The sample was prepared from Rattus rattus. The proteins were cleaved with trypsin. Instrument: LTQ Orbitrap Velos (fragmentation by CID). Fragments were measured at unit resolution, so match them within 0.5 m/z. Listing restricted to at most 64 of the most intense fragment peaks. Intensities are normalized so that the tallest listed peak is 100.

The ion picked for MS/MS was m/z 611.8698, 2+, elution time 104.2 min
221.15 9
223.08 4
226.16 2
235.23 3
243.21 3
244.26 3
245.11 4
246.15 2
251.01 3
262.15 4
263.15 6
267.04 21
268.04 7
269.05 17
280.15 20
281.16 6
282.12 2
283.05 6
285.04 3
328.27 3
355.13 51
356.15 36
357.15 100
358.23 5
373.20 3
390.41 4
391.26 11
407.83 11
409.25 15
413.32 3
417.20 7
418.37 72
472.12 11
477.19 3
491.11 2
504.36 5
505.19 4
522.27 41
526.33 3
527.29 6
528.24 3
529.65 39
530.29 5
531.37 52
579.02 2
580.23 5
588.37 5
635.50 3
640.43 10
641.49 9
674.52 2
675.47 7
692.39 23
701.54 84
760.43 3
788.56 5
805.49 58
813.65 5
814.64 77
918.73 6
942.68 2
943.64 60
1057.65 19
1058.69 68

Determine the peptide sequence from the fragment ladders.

The uncharged mass of the precursor at m/z 611.8698 (2+) is 1221.725 Da.

y series read C-terminus first; origin at water plus a proton (19.018):
y2 280.15: +261.13 = a gap consistent with C(+57.02) + T, or F + N, or M(+15.99) + N
y3 409.25: +129.10 = E
y4 522.27: +113.02 = L/I
y5 635.50: +113.23 = L/I
y6 692.39: +56.89 = G
y7 805.49: +113.10 = L/I
The whole peptide (MH+) lies 417.24 above the last y ion, matching L/I with the terminal +304.21

From a start of one proton (1.007), the b ions read from the N-terminal end:
b1 418.37: +417.36 = L/I with the terminal +304.21
b2 531.37: +113.00 = L/I
b3 588.37: +57.00 = G
b4 701.54: +113.17 = L/I
b5 814.64: +113.10 = L/I
b6 943.64: +129.00 = E
b7 1057.65: +114.01 = N
From the final b ion to the whole peptide (MH+ minus water): 147.07 = F

[iTRAQ8plex]-ILGLLENF, calculated mass 1221.728 Da, is the peptide that was matched. These steps cannot tell L from I.

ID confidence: secure, 99%
Annotated peaks: b4 701.54, b5 814.64, b1 418.37, b6 943.64, y7 805.49, b2 531.37, y4 522.27, y6 692.39, y2 280.15, b7 1057.65, y3 409.25, y3-H2O 391.26, y2-NH3 263.15, y4-H2O 504.36, b3 588.37, y2-H2O 262.15, a1 390.41, y5 635.50